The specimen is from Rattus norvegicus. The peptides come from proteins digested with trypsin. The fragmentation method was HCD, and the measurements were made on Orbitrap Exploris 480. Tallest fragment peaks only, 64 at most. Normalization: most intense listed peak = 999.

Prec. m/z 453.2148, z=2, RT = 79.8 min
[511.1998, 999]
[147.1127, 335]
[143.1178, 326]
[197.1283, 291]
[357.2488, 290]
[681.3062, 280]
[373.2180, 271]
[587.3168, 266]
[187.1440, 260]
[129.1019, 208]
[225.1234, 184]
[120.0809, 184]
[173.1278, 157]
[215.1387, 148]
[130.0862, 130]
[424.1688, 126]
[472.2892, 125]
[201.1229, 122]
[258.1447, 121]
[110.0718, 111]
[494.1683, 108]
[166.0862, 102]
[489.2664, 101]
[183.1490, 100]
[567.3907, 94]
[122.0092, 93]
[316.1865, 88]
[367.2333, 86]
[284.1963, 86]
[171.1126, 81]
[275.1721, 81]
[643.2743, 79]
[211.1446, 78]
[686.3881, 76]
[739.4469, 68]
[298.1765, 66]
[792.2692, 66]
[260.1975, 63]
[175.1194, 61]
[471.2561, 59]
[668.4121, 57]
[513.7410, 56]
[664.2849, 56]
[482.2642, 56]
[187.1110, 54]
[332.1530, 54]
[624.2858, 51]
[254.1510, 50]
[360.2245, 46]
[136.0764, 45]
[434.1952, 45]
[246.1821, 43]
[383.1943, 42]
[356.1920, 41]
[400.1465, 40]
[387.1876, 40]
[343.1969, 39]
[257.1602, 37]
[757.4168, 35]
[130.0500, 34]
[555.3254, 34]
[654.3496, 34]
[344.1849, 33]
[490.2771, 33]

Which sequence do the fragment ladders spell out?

The precursor appears at m/z 453.2148 with charge 2+; its neutral mass is 904.415 Da.

y ladder (C-terminus first), start = water + proton (19.018):
y1 147.1127: +128.0949 = K
y2 275.1721: +128.0594 = Q
y3 424.1688: +148.9967 = C(+45.99)
y4 511.1998: +87.0310 = S
y5 624.2858: +113.0860 = L/I
y6 681.3062: +57.0204 = G
Spacing between the final y ion and MH+: 224.12 = a gap (residues unknown)

b series, read from the N-terminus, beginning at a proton (1.007):
b(n) 225.1234: +224.1161 = a gap (residues unknown)
b(n) 482.2642: +257.1408 = maybe E + K, or R + T; order not shown
Taking water and the last b ion from MH+ leaves 405.15 = a gap (residues unknown)

These singly charged ions give only part of the sequence: [gap 224.1161]GLSC[Methylthio]QK. L stands for leucine or isoleucine, which have the same mass.

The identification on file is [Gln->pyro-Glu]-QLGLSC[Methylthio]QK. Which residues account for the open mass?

The gap of 224.1161 is [Gln->pyro-Glu]-QL, calculated 224.116.
Calculated mass 904.415 Da; observed 904.415 Da.

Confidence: 99%
Peak assignments: y4 (511.1998), y1 (147.1127), a2 (197.1283), y6 (681.3062), y1-H2O (129.1019), b2 (225.1234), y1-NH3 (130.0862), y3 (424.1688), y2-NH3 (258.1447), y4-NH3 (494.1683), LGL internal (284.1963), y2 (275.1721), y6-NH3 (664.2849), b5 (482.2642), y6-H2O²⁺ (332.1530), y5 (624.2858), a3 (254.1510), y2-H2O (257.1602)
Likely interfering peptide: SLADLTAVDVPTR, 3+, precursor 453.25. Ions: y1 (175.1194), b2 (201.1229), y3 (373.2180), b4 (387.1876), y4 (472.2892), y5 (587.3168), y6 (686.3881), y7 (757.4168)